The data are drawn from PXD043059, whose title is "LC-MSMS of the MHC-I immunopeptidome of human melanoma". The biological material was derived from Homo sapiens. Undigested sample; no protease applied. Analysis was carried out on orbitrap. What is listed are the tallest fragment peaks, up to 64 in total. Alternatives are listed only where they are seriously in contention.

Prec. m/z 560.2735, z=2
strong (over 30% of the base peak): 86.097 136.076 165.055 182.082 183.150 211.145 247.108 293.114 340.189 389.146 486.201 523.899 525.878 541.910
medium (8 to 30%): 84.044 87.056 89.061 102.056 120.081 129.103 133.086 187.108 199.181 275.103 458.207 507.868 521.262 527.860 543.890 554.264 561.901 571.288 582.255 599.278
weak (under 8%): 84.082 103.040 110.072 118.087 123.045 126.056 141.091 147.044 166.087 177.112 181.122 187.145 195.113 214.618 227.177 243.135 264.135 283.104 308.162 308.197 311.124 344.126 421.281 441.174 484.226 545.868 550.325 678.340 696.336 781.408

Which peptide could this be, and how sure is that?
[-17.0265]-QYNPLPIEY
Match probability: 99%

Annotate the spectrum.
mz,ion
84.04,a1
86.10,L/I immonium
87.06,N immonium
102.06,E immonium
136.08,Y immonium
182.08,y1
183.15,PL-28 internal
211.15,PL internal
243.14,IE internal
247.11,a2
275.10,b2
293.11,y2-18
308.20,PLP internal
311.12,y2
340.19,PIE internal
389.15,b3
421.28,PLPI internal
458.21,a4
486.20,b4
521.26,y4
550.33,PLPIE internal
571.29,a5
582.26,b5-17
599.28,b5
696.34,b6